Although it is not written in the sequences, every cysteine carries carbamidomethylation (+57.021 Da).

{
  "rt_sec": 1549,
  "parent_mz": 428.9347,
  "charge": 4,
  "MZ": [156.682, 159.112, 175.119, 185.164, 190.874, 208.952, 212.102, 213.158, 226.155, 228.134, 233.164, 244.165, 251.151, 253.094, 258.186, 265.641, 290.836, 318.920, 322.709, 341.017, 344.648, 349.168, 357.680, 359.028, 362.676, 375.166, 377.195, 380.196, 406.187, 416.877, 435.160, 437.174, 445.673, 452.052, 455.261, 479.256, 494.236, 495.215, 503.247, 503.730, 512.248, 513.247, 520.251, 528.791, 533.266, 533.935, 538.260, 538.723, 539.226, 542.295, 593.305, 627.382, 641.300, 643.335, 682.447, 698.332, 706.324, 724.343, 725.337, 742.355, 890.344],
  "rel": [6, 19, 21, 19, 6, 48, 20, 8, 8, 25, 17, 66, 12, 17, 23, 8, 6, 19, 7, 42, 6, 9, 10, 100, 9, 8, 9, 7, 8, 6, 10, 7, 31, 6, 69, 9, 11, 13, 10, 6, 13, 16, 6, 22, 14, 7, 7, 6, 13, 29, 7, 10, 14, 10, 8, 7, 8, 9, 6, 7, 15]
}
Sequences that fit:
1. EGHEIASVSDDHTCR: 90%
Modified residues: only the fixed ones
Elemental formula: C67H105N23O28S
Calculated monoisotopic mass: 1711.7220 Da
Precursor error: -7.2 ppm
Cleavages seen: 5 of 14
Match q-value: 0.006
From protein: Nucleoporin Nup37 (Nup37, G3H675)
Protein's organism: Cricetulus griseus
Neutral mass: 1711.710 Da
Fragment assignments:
y1	175.119
y5^2+	344.648
b4-18	435.160
y7^2+	445.673
y8^2+	495.215
y9^2+	538.723
b7-18	706.324
y7	890.344

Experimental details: The sample was prepared from Cricetulus griseus. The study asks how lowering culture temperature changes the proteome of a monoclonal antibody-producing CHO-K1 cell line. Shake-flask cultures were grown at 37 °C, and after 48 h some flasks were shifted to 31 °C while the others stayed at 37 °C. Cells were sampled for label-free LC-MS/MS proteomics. Sample details: strain: CHO-K1 (monoclonal antibody producing); material: cells; medium: SFM-II; treatment: temperature shift to 31 °C. Cleaved with trypsin. The mass spectrometer used was Orbitrap Eclipse, with HCD as the fragmentation method.